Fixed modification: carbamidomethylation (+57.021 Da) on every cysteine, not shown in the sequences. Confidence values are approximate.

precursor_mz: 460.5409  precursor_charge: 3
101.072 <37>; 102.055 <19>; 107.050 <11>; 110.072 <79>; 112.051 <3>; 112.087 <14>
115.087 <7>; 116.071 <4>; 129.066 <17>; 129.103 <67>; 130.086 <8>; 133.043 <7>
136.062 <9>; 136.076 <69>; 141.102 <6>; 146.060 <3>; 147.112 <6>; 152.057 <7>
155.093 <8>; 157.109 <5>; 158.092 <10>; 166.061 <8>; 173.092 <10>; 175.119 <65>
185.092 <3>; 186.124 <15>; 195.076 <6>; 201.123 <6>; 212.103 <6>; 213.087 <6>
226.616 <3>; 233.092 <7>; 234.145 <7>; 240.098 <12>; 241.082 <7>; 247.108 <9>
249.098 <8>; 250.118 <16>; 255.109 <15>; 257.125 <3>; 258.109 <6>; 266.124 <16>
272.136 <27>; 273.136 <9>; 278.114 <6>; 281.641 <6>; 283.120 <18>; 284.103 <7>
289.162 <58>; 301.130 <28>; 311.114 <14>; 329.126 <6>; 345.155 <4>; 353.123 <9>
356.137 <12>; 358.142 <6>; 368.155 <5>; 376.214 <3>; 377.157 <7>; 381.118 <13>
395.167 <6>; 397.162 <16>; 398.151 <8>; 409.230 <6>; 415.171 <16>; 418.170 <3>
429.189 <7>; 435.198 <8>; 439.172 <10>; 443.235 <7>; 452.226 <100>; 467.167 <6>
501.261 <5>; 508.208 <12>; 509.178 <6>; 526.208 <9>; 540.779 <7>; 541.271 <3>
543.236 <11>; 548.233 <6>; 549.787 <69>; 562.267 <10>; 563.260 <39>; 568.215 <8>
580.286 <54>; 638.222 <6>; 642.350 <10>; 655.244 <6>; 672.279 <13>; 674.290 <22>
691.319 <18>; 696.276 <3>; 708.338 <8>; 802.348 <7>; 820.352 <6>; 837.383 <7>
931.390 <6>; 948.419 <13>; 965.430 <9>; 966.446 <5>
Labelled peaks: 175.119: y1 | 289.162: y2 | 452.226: y3 | 226.616: y3^2+ | 580.286: y4 | 708.338: y5 | 837.383: y6 | 965.430: y7 | 278.114: b2 | 415.171: b3 | 543.236: b4 | 672.279: b5 | 157.109: y1-H2O | 158.092: y1-NH3 | 272.136: y2-NH3 | 435.198: y3-NH3 | 563.260: y4-NH3 | 691.319: y5-NH3 | 820.352: y6-NH3 | 948.419: y7-NH3 | 397.162: b3-H2O | 398.151: b3-NH3 | 526.208: b4-NH3 | 655.244: b5-NH3 | 250.118: a2 | 240.098: internal-QE-H2O | 257.125: internal-QQ | 258.109: internal-QE | 266.124: internal-HQ | 273.136: internal-YH-CO | 301.130: internal-YH | 377.157: internal-HQE-H2O | 395.167: internal-HQE | 429.189: internal-YHQ | 101.072: immonium Q | 102.055: immonium E | 110.072: immonium H | 112.087: immonium R-NH3 | 136.076: immonium Y
Interpretation: NYHQEQQYNR (prob. 0.99)
Molecular formula: C58H82N20O20; Mass error: -0.4 ppm; Matched intensity: 59%; Bonds covered: 8 of 9; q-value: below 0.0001; Measured neutral mass: 1378.601 Da; Order taken from the database: N1-Y2

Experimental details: The sample analysed here came from Neurospora crassa. Experimental condition: strain: FGSC 2489; genotype: wild type; medium: Vogel's salts, pre-grown on 2% sucrose; treatment: D-galacturonic acid + L-rhamnose; dose: 1 mM each; time: 2 minute. The protein sample was treated with trypsin for digestion. The experiment used Q Exactive as its mass spectrometer.